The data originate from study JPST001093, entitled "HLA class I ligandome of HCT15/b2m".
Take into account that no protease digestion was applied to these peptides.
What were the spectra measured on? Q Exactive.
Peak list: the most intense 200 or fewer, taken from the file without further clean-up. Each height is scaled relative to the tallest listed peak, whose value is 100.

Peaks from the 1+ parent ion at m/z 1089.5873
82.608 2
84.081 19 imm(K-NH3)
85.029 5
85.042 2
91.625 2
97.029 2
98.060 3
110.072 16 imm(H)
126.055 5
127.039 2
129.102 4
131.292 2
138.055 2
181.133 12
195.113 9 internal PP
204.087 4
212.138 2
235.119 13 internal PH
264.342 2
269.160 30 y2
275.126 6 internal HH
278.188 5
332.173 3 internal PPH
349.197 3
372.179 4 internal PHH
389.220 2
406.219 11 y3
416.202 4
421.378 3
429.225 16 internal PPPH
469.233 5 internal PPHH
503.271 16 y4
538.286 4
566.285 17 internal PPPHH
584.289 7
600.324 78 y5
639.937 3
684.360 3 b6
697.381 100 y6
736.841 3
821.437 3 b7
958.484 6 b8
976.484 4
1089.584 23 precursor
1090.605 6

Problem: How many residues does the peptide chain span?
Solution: Peptide length = 9 residues.

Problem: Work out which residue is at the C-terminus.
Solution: Leucine or isoleucine, i.e. L/I.

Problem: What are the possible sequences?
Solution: KYTPPPHHI [0.99]

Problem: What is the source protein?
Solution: NADH dehydrogenase [ubiquinone] iron-sulfur protein 5 (NDUFS5, O43920), residues 91 to 99.